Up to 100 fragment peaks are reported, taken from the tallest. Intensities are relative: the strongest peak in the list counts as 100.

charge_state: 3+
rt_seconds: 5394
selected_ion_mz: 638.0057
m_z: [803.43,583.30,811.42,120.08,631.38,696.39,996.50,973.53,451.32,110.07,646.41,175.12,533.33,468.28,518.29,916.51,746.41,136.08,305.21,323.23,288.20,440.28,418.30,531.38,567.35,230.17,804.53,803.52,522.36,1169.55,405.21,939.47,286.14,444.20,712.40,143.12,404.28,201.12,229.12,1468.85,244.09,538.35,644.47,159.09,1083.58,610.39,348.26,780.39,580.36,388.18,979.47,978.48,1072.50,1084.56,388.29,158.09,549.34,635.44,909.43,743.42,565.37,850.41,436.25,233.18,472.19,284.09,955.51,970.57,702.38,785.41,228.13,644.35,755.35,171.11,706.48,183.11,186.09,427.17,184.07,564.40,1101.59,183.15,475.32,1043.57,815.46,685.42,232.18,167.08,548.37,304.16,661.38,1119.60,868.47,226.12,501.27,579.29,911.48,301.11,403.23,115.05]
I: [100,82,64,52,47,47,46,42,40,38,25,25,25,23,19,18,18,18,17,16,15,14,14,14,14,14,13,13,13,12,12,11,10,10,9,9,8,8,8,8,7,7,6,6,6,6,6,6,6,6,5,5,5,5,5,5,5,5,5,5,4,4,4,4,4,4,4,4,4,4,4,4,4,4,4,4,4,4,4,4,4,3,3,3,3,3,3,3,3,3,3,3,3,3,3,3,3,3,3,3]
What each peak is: y7+ = 803.43, b2+ = 583.30, b4+ = 811.42, y5+ = 631.38, b3+ = 696.39, b6+ = 996.50, y9+ = 973.53, y1+ = 175.12, b1+ = 468.28, y4+ = 518.29, y8+ = 916.51, y6+ = 746.41, imm(Y) = 136.08, intact tag = 305.21, a1+ = 440.28, y3+ = 405.21, b5+ = 939.47, internal-LGD = 286.14, internal-GL-CO = 143.12, internal-DL-CO = 201.12, internal-DL = 229.12, internal-DQ = 244.09, y10-H2O+ = 1083.58, y3-NH3+ = 388.18, b6-NH3+ = 979.47, b6-H2O+ = 978.48, y10-NH3+ = 1084.56, y1-NH3+ = 158.09, y9-H2O+ = 955.51, y7-H2O+ = 785.41, internal-GLG = 228.13, internal-GL = 171.11, internal-QG = 186.09, y10+ = 1101.59, y2+ = 304.16, y4-NH3+ = 501.27, a5+ = 911.48, internal-DQG = 301.11
Interpretation: (+304.21)-YDLDQGLGDLLTER, firm
PTMs: a TMTpro tag on the N-terminus | Chemical formula: C77[13C]7H135N19[15N]2O29 | Calculated monoisotopic mass: 1910.9910 Da | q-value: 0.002 | Order not fixed by the main ion series: none

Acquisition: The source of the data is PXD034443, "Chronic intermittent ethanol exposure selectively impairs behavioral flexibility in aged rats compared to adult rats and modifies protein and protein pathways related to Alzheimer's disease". The specimen is from Rattus norvegicus. The protease here was trypsin. The mass spectrometer was Q Exactive HF.